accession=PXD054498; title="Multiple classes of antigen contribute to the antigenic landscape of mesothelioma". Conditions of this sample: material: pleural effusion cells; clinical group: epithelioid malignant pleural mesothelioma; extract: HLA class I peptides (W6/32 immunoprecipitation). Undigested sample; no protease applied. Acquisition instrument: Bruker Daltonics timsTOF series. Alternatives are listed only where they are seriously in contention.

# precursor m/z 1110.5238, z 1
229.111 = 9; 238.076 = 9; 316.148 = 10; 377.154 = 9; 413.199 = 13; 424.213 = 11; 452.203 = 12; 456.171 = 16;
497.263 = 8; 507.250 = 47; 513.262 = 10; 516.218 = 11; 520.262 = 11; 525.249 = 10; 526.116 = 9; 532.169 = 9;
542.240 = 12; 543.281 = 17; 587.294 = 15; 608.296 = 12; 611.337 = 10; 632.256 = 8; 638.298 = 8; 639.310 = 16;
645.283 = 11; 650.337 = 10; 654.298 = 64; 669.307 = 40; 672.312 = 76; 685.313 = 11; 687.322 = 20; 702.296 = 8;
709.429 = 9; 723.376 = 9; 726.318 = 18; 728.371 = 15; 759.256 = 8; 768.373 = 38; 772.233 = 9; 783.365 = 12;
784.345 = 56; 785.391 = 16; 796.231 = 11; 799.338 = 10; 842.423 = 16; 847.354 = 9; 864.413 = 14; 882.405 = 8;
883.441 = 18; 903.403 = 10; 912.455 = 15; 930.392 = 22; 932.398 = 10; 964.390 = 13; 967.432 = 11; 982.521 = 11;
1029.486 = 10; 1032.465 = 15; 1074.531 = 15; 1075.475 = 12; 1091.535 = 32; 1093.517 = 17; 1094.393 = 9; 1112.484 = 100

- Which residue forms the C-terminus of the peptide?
  Tyrosine [Y].

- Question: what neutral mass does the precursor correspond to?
  The calculation (m/z − 1.00728) × 1 returns 1109.517 Da.

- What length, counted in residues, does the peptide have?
  10 residues.

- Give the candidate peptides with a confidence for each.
  EVVNTELGSY (0.99)

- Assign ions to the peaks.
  {"229.11": "b2", "525.25": "b5-H2O", "543.28": "b5", "654.30": "b6-H2O", "669.31": "y6", "672.31": "b6", "768.37": "b7-NH3", "783.37": "y7", "785.39": "b7", "842.42": "b8", "864.41": "y8-H2O", "882.41": "y8", "912.46": "b9-NH3", "1093.52": "precursor-NH3"}

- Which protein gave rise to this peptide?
  Calmodulin-binding transcription activator 1 (CAMTA1, Q9Y6Y1), residues 1368 to 1377.

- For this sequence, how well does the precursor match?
  Referenced to the computed m/z of 1110.5313, the error is -6.8 ppm.

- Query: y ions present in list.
  y6, y7 and y8.